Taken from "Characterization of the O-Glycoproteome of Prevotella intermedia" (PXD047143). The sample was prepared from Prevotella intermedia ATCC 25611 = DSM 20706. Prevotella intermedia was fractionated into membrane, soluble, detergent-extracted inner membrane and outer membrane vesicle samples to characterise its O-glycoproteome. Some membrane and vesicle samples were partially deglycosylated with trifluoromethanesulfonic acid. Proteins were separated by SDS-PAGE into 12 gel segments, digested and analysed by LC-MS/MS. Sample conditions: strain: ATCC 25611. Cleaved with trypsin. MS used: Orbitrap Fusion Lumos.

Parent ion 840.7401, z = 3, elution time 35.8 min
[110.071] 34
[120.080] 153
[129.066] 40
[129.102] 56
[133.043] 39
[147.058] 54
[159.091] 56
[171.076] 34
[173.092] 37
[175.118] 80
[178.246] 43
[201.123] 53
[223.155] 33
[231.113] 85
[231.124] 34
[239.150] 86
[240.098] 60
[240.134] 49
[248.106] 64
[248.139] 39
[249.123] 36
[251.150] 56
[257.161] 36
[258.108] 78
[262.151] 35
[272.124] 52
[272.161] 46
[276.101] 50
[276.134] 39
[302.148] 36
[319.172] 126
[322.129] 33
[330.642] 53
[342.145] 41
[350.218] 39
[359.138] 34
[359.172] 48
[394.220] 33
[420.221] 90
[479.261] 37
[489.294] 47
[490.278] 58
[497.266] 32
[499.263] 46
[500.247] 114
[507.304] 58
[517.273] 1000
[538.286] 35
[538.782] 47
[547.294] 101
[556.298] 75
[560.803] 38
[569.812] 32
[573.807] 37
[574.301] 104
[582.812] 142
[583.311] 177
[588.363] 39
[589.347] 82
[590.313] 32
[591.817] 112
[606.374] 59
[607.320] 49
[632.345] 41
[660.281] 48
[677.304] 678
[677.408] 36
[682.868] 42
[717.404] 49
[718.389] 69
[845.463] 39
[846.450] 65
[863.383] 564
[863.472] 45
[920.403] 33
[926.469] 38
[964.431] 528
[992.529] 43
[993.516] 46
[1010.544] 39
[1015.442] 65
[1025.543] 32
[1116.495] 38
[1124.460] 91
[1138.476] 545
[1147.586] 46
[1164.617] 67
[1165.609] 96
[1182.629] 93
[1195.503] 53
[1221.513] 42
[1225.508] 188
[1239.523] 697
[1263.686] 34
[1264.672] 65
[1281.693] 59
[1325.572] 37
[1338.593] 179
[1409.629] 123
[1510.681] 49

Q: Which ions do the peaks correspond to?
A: imm. H 110.071; b2-H2O(2+) 120.080; imm. C(cam) 133.043; imm. W 159.091; int TA 173.092; y1 175.118; int VT 201.123; int HL-CO 223.155; int FT-H2O 231.113; b2-H2O 239.150; int EQ-H2O 240.098; b2-NH3 240.134; int TC[Propionamide]-CO 248.106; int QF-CO 248.139; int FT 249.123; int HL 251.150; b2 257.161; int EQ 258.108; y2 262.151; int TAV 272.161; int TC[Propionamide] 276.101; int QF 276.134; y3-NH3 302.148; y3 319.172; y6-NH3(2+) 330.642; int HLV 350.218; int C[Carbamidomethyl]PT 359.138; b3 394.220; y4 420.221; int HLVE 479.261; b4-H2O 489.294; b4-NH3 490.278; b8-NH3(2+) 497.266; y5-H2O 499.263; y5-NH3 500.247; b4 507.304; y5 517.273; b9-H2O(2+) 547.294; b9(2+) 556.298; b10-H2O(2+) 582.812; b10-H2O(2+)+i 583.311; b5-H2O 588.363; b5-NH3 589.347; b10(2+) 591.817; b5 606.374; b11-H2O(2+) 632.345; y6-NH3 660.281; y6 677.304; b12-H2O(2+) 682.868; b6-H2O 717.404; b6-NH3 718.389; b7-H2O 845.463; b7-NH3 846.450; y7 863.383; b7 863.472; y8 964.431; b8-H2O 992.529; b8-NH3 993.516; b8 1010.544; y9 1138.476; b10-H2O 1164.617; b10-NH3 1165.609; b10 1182.629; y10-H2O 1221.513; y10 1239.523; b11-H2O 1263.686; b11-NH3 1264.672; b11 1281.693; y11 1338.593; y12 1409.629; y13 1510.681

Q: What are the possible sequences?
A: QKHLVEQFTAVTC[Propionamide]TWC[Carbamidomethyl]PTGSR
Probability: 0.90
Next best: none close

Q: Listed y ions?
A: y1, y2, y3, y4, y5, y6, y7, y8, y9, y10, y11, y12 and y13.

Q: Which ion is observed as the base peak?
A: m/z 517.273 is identified as y5, representing the last 5 residues (PTGSR), charge 1+.

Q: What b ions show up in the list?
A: b2, b3, b4, b5, b7, b8, b9, b10 and b11.